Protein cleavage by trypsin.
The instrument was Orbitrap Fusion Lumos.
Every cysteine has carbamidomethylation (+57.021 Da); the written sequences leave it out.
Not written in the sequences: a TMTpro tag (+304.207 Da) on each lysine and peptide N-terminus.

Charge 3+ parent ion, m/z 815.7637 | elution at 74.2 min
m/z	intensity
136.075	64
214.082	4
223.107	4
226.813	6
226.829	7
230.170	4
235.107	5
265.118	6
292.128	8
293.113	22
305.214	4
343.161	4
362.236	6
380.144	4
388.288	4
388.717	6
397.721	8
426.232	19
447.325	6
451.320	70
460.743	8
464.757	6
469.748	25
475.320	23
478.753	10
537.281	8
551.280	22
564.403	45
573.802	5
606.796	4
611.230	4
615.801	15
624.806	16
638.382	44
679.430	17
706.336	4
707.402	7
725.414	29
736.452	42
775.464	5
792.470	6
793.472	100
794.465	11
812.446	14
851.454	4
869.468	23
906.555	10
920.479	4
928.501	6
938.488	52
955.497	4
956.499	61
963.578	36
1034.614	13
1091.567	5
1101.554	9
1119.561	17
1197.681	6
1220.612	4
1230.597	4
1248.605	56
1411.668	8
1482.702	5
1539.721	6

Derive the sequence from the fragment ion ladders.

Precursor record: m/z 815.7637 | charge 3+ | neutral mass 2444.269 Da.

The y-ion series, read from the C-terminus, with a start of 19.018 (water plus a proton):
y1 451.320: +432.302 = K(+304.21)
y2 564.403: +113.083 = L/I
y3 679.430: +115.027 = D
y4 736.452: +57.022 = G
y5 793.472: +57.020 = G
y6 906.555: +113.083 = L/I
y7 963.578: +57.023 = G
y8 1034.614: +71.036 = A
y9 1197.681: +163.067 = Y
From: last y ion; to: whole peptide (MH+); difference: 1247.60 = an unread stretch

b-ion ladder, read starting at the N-terminus, from a single proton (1.007):
b1 362.236: +361.229 = G with the terminal +304.21
b2 475.320: +113.084 = L/I
b3 638.382: +163.062 = Y
b4 725.414: +87.032 = S
b5 812.446: +87.032 = S
b6 869.468: +57.022 = G
b7 956.499: +87.031 = S
b8 1119.561: +163.062 = Y
b9 1248.605: +129.044 = E
b10 1411.668: +163.063 = Y
b11 1482.702: +71.034 = A
b12 1539.721: +57.019 = G

The match is GIYSSGSYEYAGLGGDLK (calculated mass 2444.272 Da). These steps cannot tell L from I.

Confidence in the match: secure, 99%
Explained peaks: 136.075 = Imm-Y, 235.107 = int YA, 265.118 = int YE-CO, 292.128 = int YAG, 293.113 = int YE, 305.214 = tag ion, 343.161 = int LGGD, 362.236 = b1, 380.144 = int SYE, 447.325 = a2, 451.320 = y1, 475.320 = b2, 564.403 = y2, 638.382 = b3, 679.430 = y3, 707.402 = b4-H2O, 725.414 = b4, 736.452 = y4, 775.464 = y5-H2O, 793.472 = y5, 812.446 = b5, 851.454 = b6-H2O, 869.468 = b6, 906.555 = y6, 928.501 = a7, 938.488 = b7-H2O, 956.499 = b7, 963.578 = y7, 1034.614 = y8, 1091.567 = a8, 1101.554 = b8-H2O, 1119.561 = b8, 1197.681 = y9, 1220.612 = a9, 1230.597 = b9-H2O, 1248.605 = b9, 1411.668 = b10, 1482.702 = b11, 1539.721 = b12